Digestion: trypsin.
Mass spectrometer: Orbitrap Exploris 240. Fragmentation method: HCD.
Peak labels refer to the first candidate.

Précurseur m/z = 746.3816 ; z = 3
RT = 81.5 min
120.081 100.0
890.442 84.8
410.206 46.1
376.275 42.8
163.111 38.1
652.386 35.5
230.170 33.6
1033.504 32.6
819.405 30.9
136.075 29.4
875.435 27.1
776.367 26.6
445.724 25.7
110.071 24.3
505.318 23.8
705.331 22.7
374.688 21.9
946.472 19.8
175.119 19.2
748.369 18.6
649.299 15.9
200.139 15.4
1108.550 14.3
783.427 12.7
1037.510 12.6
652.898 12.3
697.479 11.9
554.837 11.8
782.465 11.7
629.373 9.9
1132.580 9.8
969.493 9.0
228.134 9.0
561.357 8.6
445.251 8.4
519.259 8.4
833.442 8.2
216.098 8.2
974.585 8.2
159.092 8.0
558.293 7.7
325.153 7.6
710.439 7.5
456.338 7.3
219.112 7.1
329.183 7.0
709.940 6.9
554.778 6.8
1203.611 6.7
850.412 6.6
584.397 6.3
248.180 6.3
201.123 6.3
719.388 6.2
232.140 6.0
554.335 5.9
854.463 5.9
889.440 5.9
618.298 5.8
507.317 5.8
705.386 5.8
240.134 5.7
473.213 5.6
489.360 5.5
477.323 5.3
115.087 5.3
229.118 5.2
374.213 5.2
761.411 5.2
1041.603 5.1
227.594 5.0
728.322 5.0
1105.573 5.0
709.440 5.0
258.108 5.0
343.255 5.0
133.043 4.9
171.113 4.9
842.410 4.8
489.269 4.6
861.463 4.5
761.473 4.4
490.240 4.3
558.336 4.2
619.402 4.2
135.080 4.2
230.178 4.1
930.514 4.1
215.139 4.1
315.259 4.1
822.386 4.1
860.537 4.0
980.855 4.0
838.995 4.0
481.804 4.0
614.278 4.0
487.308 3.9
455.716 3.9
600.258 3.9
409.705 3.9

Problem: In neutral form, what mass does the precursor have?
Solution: (m/z − 1.00728) × 3 = 2236.123 Da.

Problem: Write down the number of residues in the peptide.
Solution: 17 residues long.

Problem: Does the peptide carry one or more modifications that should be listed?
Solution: Yes. The peptide carries the following: a TMT 6/10/11-plex tag on K17.

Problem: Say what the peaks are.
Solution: 376.28 y1+ +K(+229.16), 505.32 y2+ +E, 652.39 y3+ +F, 783.43 y4+ +M, 854.46 y5+ +A, 969.49 y6+ +D, 228.13 b2+ +NL, 600.26 b5+ +DQE, 728.32 b6+ +Q, 487.31 y2-H2O+, 325.15 b3-H2O+, 200.14 a2+, 329.18 internal QLS, 120.08 F immonium, 230.17 intact tag

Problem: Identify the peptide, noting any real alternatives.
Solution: NLDQEQLSQVLDAMFEK(+229.16), high

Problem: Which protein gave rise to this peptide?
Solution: cAMP-dependent protein kinase type II-alpha regulatory subunit (Prkar2a, P12367), residues 139 to 155.